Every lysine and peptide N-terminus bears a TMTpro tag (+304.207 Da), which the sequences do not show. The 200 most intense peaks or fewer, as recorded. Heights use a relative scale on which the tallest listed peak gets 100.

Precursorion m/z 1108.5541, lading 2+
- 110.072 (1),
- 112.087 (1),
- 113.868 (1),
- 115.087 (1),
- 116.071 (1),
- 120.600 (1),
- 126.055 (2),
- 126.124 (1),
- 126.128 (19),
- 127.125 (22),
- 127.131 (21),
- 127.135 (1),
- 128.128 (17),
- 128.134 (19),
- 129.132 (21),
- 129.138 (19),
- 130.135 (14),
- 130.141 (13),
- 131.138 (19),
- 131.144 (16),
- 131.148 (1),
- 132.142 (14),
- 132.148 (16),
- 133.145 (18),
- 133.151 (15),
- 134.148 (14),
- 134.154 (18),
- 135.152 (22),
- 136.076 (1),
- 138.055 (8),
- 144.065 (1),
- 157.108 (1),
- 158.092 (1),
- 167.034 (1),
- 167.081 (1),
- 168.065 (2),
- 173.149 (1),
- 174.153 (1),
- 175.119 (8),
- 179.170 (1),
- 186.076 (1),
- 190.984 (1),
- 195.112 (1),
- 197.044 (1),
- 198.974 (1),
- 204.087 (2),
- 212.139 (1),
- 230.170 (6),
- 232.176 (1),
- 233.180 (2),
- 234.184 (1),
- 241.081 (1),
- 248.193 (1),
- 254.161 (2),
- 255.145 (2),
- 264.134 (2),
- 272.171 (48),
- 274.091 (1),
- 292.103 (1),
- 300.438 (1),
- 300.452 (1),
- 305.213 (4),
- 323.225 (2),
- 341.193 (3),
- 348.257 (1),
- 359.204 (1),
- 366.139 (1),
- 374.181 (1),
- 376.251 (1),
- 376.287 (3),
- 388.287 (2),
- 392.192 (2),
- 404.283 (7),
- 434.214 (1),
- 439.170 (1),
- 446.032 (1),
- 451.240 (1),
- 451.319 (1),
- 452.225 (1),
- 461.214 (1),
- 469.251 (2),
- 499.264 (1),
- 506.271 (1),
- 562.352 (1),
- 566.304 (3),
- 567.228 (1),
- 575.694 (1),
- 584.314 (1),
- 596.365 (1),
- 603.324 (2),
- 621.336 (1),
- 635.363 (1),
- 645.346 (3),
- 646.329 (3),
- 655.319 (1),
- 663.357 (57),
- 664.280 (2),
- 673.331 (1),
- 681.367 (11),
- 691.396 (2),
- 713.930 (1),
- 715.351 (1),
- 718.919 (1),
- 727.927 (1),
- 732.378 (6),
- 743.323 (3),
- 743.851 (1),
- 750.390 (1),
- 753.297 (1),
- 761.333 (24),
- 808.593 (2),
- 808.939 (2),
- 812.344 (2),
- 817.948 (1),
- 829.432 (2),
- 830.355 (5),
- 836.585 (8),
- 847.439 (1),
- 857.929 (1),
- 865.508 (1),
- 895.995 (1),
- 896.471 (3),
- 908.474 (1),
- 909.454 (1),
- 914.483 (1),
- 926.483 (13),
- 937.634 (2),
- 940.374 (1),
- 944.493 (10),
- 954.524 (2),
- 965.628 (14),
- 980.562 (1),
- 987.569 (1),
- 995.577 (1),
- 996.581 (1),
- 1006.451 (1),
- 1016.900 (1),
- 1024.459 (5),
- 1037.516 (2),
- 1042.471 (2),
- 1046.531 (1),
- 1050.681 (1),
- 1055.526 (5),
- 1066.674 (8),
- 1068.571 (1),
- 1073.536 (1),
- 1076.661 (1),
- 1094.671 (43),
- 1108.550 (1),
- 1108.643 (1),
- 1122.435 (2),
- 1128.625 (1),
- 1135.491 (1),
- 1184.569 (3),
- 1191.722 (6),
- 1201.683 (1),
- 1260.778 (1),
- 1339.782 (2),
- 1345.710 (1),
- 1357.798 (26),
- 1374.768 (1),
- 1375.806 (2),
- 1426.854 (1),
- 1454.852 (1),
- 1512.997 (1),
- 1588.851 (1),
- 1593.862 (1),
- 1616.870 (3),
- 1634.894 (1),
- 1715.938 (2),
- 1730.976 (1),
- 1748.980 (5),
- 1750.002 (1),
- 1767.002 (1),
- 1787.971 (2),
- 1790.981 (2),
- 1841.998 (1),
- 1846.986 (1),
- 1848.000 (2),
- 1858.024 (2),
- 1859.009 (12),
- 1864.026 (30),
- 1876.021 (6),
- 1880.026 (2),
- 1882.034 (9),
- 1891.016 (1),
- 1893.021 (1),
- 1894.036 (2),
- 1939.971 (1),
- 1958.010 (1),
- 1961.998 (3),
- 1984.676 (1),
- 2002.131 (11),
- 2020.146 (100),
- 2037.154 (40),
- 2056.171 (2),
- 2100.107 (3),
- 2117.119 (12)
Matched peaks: 175.119 y(1) +R | 272.171 y(2) +P | 439.170 y(3) +S[Phospho] | 567.228 y(4) +Q | 664.280 y(5) +P | 761.333 y(6) +P | 1122.435 y(9) +PPS[Phospho] | 404.283 b(1) +V | 836.585 b(2) +K | 965.628 b(3) +E | 1094.671 b(4) +E | 1191.722 b(5) +P | 157.108 y(1)-H2O | 158.092 y(1)-NH3 | 254.161 y(2)-H2O | 255.145 y(2)-NH3 | 341.193 y(3)-H3PO4 | 469.251 y(4)-H3PO4 | 566.304 y(5)-H3PO4 | 663.357 y(6)-H3PO4 | 743.323 y(6)-H2O | 830.355 y(7)-H3PO4 | 1024.459 y(9)-H3PO4 | 857.929 y(12)-H3PO4++ | 1076.661 b(4)-H2O | 1357.798 b(7)-H3PO4 | 1454.852 b(8)-H3PO4 | 727.927 b(8)-H3PO4++ | 376.287 a(1) | 808.593 a(2) | 937.634 a(3) | 1066.674 a(4) | 1108.550 precursor++ | 195.112 int PP | 562.352 int KE | 691.396 int KEE | 112.087 immonium R-NH3 | 305.213 whole tag | 126.124 reporter | 126.128 reporter | 127.125 reporter | 127.131 reporter | 127.135 reporter | 128.128 reporter | 128.134 reporter | 129.132 reporter | 129.138 reporter | 130.135 reporter | 130.141 reporter | 131.138 reporter | 131.144 reporter | 131.148 reporter | 132.142 reporter | 132.148 reporter | 133.145 reporter | 133.151 reporter | 134.148 reporter | 134.154 reporter | 135.152 reporter
Ranking:
  VKEEPPS[Phospho]PPQS[Phospho]PR (99%)
Mods: phosphorylation on S7 and phosphorylation on S11
Molecular formula: C79[13C]14H154N20[15N]4O33P2
Monoisotopic mass: 2215.0936 Da
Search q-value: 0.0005
Protein's organism: Homo sapiens
Measured neutral mass: 2215.094 Da
Order not fixed by the main ion series: P6-S7

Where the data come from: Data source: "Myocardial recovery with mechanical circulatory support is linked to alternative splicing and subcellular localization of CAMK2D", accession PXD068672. Species of origin: Homo sapiens. The sample: material: left ventricular myocardium. Protein cleavage by trypsin. Measurements were performed with Q Exactive HF-X as the instrument. Fragments with a clear isotope pattern were recalculated as singly charged ions.